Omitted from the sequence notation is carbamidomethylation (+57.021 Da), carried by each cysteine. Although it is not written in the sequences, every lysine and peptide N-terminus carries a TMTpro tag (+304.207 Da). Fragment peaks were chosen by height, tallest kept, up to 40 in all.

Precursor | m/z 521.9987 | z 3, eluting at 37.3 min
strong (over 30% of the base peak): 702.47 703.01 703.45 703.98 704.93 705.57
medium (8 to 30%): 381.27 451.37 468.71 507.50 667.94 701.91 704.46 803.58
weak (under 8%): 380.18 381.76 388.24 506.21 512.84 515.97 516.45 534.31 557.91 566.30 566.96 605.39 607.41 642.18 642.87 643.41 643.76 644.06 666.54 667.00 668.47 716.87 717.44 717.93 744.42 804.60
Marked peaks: y1 +K (451.37), y3 +GV (607.41), y5 +PV (803.58), b2 +TQ (534.31), b3 +A (605.39), b4++ +R (381.27), y5 13C (804.60)
Peptide: TQARPVGVK
Confidence in the match: 0.90
Elemental formula: C57[13C]14H124N16[15N]4O18
Intensity explained: 10%
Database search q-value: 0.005
Observed mass: 1562.974 Da

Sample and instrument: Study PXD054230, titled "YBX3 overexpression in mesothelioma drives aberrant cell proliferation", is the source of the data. Species sampled: Homo sapiens. Sample conditions: material: cultured cells; mixed conditions: mesothelioma patient-derived cell lines 7T, 8T, 13T and healthy primary control cells. The protease used was trypsin. Spectra were recorded on Orbitrap Fusion Lumos using CID fragmentation. Fragment m/z values are accurate only to about 0.5.